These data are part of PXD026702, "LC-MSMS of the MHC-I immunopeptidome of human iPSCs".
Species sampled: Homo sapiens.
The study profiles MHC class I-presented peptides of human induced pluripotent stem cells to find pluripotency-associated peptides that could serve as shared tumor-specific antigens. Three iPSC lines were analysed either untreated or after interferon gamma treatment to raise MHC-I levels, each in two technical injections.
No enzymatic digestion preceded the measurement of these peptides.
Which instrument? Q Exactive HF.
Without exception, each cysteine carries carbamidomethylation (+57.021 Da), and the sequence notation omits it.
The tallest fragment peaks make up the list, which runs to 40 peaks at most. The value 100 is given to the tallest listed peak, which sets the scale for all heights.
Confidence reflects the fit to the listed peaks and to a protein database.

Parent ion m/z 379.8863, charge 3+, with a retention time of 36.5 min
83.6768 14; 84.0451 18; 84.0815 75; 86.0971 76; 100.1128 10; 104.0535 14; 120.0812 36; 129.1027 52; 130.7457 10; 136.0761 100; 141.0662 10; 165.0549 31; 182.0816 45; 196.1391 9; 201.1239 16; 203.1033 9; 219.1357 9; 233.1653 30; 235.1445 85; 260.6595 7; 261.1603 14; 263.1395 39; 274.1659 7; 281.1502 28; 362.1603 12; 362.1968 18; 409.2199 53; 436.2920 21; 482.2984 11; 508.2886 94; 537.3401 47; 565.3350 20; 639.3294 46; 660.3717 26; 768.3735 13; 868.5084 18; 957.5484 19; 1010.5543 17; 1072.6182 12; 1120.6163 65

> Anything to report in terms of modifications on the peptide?
No, nothing to report.

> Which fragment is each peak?
182.0816 (y1+); 409.2199 (y3+); 508.2886 (y4+); 639.3294 (y5+); 768.3735 (y6+); 129.1027 (b2++); 482.2984 (b4-NH3+); 868.5084 (b7-NH3+); 84.0451 (Imm-E-H2O); 84.0815 (Imm-K-NH3); 86.0971 (Imm-L/I); 104.0535 (Imm-M); 136.0761 (Imm-Y)

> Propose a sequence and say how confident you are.
KKIEMVRAY
Posterior probability: 99%

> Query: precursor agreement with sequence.
From the calculated m/z, 379.8865, an error of -0.5 ppm follows.